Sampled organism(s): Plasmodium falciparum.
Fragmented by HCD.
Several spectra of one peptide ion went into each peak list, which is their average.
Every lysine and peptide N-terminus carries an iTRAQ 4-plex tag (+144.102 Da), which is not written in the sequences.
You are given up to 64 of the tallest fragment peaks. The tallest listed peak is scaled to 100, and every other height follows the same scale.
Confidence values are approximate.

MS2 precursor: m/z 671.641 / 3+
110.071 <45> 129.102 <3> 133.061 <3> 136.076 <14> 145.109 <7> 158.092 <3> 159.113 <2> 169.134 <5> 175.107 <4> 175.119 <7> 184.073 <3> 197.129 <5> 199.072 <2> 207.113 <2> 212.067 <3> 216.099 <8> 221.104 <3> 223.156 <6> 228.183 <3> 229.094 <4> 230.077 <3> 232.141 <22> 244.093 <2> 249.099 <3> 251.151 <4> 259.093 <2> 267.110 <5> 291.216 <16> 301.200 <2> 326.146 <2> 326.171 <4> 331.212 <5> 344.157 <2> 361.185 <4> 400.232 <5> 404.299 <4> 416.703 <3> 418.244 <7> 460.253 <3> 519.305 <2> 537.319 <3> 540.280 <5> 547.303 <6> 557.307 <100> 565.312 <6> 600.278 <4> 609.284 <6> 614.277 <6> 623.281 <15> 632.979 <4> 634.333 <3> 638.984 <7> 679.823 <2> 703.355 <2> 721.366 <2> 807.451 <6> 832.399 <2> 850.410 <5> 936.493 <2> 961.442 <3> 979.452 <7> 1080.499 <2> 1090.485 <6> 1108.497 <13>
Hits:
* SVSFS[Phospho]SEEEHIPVEGR (confidence 55%)
* SVSFSS[Phospho]EEEHIPVEGR (confidence 40%)
Localization is not certain.
Peak labels (top candidate):
mz,ion
557.307,y5
110.071,Imm-H
232.141,b1
623.281,b10-H3PO4²⁺
1108.497,b9-H3PO4
418.244,b3
175.119,y1
145.109,tag ion
638.984,precursor-H3PO4³⁺
979.452,b8-H3PO4
547.303,b4-H2O
565.312,b4
807.451,y7
223.156,int(HI-CO)
267.110,int(EH)
850.410,b7-H3PO4
331.212,b2
400.232,b3-H2O
169.134,int(PV-CO)
540.280,y5-NH3
197.129,int(PV)
251.151,int(HI)
326.171,int(PVE)
361.185,y3
537.319,a4
158.092,y1-NH3
634.333,b5-H3PO4
460.253,y4
249.099,int(EH-H2O)
721.366,b6-H3PO4
679.823,b11-H3PO4²⁺
259.093,int(EE)
936.493,y8
344.157,y3-NH3